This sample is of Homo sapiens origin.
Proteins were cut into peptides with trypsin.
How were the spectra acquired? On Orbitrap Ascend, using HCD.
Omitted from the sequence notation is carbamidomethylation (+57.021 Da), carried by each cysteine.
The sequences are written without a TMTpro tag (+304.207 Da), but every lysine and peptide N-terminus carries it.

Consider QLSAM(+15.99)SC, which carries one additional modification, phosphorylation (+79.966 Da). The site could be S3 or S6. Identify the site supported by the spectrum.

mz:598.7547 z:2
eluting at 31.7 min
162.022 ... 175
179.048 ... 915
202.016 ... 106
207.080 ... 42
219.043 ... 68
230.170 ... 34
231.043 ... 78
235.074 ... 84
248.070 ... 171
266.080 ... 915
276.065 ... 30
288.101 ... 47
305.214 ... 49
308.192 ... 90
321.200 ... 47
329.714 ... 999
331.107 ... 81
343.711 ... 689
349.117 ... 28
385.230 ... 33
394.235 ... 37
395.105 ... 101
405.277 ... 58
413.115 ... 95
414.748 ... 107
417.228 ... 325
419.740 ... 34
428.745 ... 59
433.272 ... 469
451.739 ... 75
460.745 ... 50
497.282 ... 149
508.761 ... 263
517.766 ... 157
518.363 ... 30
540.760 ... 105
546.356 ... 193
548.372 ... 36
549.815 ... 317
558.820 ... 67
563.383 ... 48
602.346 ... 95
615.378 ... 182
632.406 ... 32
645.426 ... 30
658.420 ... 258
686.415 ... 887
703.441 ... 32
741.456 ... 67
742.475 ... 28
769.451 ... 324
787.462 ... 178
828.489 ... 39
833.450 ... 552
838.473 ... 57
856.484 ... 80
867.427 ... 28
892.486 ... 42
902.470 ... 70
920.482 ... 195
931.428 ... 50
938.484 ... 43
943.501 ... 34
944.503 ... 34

site: S3 | peptide: QLS(+79.97)AM(+15.99)SC. The evidence from y2 at 266.080, y3 at 413.115 and b5 at 931.428 fits S3 and not S6.

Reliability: almost certain
Assignments: 179.05 [y1] | 207.08 [internal M(+15.99)S-CO] | 235.07 [internal M(+15.99)S] | 248.07 [y2-H2O] | 266.08 [y2] | 305.21 [tag ion] | 349.12 [y3-CH4SO] | 395.11 [y3-H2O] | 405.28 [a1] | 413.12 [y3] | 433.27 [b1] | 518.36 [a2] | 546.36 [b2] | 615.38 [b3-H3PO4] | 686.42 [b4-H3PO4] | 833.45 [b5-H3PO4] | 867.43 [b5-CH4SO] | 920.48 [b6-H3PO4] | 931.43 [b5]